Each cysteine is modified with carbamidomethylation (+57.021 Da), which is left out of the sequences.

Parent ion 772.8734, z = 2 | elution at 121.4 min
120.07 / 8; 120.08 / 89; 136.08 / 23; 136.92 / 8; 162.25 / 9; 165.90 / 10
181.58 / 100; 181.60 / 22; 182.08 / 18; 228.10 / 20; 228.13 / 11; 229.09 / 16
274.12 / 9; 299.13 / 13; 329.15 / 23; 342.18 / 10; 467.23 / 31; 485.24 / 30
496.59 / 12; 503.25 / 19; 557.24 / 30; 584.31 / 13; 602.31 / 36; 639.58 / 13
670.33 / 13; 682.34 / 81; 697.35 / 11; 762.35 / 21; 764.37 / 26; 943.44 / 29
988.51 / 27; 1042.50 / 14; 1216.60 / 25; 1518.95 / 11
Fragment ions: 182.08 y1 +Y, 329.15 y2 +F, 557.24 y4 +NN, 670.33 y5 +L, 943.44 y7 +CL, 1042.50 y8 +V, 503.25 b6, 602.31 b7 +V, 762.35 b8 +C, 988.51 b10 +LL, 1216.60 b12 +NN, 228.10 b3-18, 299.13 b4-18, 485.24 b6-18, 584.31 b7-18, 764.37 p-17(2+), 228.13 internal LN, 229.09 internal NN, 274.12 internal CL, 342.18 internal LNN, 120.08 immonium F, 136.08 immonium Y
Likeliest peptide: SGTASVVCLLNNFY [high, 99%]
Modified residues: only the fixed ones
Mass error: -1.2 ppm
Bond coverage: 7 of 13
Measured neutral mass: 1543.732 Da
Order taken from the database: S1-V6

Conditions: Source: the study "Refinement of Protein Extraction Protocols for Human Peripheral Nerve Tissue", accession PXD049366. The sample comes from Homo sapiens. Sample details: material: sural nerve tissue, fresh frozen; extract: RIPA buffer, Bullet Blender. Digestion was done with trypsin. MS instrument: Orbitrap Eclipse | fragmentation: HCD.